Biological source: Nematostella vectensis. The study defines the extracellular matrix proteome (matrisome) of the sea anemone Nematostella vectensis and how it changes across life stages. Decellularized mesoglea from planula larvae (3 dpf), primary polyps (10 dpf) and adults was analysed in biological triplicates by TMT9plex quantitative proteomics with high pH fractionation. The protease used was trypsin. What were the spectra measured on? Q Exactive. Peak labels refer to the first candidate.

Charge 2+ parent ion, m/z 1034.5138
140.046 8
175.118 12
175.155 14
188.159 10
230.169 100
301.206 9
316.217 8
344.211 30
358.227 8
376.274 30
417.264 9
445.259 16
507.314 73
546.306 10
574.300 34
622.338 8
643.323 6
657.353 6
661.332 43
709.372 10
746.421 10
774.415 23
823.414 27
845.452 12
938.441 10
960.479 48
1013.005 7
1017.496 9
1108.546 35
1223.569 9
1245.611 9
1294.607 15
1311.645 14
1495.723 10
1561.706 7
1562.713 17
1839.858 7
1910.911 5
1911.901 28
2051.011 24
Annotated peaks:
y1 +K[TMT6plex]	376.27
y2 +M	507.31
y3 +D	622.34
y4 +S	709.37
y5 +N	823.41
y6 +D	938.44
y8 +GL	1108.55
y9 +D	1223.57
y10 +A	1294.61
b1 +[TMT6plex]-N	344.21
b2 +T	445.26
b3 +E	574.30
b4 +S	661.33
b5 +I	774.42
b6 +A	845.45
b7 +D	960.48
b8 +G	1017.50
b10 +LD	1245.61
b13 +NSD	1561.71
b4-H2O	643.32
a1	316.22
a2	417.26
a3	546.31
a5	746.42
tag ion	230.17
Match: [TMT6plex]-NTESIADGLDNSDMK[TMT6plex] 99%
PTMs: a TMT 6/10/11-plex tag on the N-terminus and a TMT 6/10/11-plex tag on K15 | Calculated mass: 2067.0196 Da | Explained intensity: 77% | Backbone bonds with an ion: 14 of 14 | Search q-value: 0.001 | Protein match: Fibrinogen C-terminal domain-containing protein (NEMVEDRAFT_v1g248548, A7T1U4) | Position in protein: 447-461 | Neutral mass: 2067.013 Da